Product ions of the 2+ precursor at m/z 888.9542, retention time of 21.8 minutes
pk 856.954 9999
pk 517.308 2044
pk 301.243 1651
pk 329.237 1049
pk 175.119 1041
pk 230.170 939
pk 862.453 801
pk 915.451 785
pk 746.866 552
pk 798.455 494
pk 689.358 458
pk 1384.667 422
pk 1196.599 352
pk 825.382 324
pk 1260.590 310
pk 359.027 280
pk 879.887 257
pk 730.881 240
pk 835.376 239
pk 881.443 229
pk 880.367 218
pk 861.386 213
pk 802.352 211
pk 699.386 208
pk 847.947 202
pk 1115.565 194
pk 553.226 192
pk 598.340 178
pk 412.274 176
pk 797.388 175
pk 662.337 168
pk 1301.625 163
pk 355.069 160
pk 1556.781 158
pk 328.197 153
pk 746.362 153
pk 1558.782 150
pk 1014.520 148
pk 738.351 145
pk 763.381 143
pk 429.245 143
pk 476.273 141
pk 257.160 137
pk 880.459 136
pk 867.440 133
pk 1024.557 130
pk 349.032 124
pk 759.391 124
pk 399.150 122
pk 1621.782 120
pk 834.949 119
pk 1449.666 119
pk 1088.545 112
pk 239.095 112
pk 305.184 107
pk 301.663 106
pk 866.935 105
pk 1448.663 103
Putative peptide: [TMT6plex]-VM[Oxidation]GETVPEGDATAVR (confident, 99%)
PTMs: a TMT 6/10/11-plex tag on the N-terminus and oxidation on M2 | Formula: C71[13C]4H126N19[15N]O27S | Error: +0.7 ppm | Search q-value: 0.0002 | Neutral mass: 1775.894 Da
Labelled peaks: precursor-CH4SO++ (856.954); y5 (517.308); a1 (301.243); b1 (329.237); y1 (175.119); intact tag (230.170); b6 (862.453); y9 (915.451); b6-CH4SO (798.455); y7 (689.358); y14-CH4SO (1384.667); b10-CH4SO (1196.599); b10 (1260.590); b5-CH4SO (699.386); y11 (1115.565); b4-CH4SO (598.340); b2-CH4SO (412.274); b4 (662.337); y13 (1301.625); y3-NH3 (328.197); y10 (1014.520); b5 (763.381); y4-NH3 (429.245); b2 (476.273); y2-NH3 (257.160); int PEGD (399.150); y14 iso1 (1449.666); b8 (1088.545); y14 (1448.663)

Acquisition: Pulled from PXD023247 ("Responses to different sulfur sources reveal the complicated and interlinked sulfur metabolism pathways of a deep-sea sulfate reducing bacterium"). The biological material was derived from Oceanidesulfovibrio marinus. Protease for the digest: trypsin. Spectra were acquired by HCD fragmentation; the instrument was Q Exactive Plus.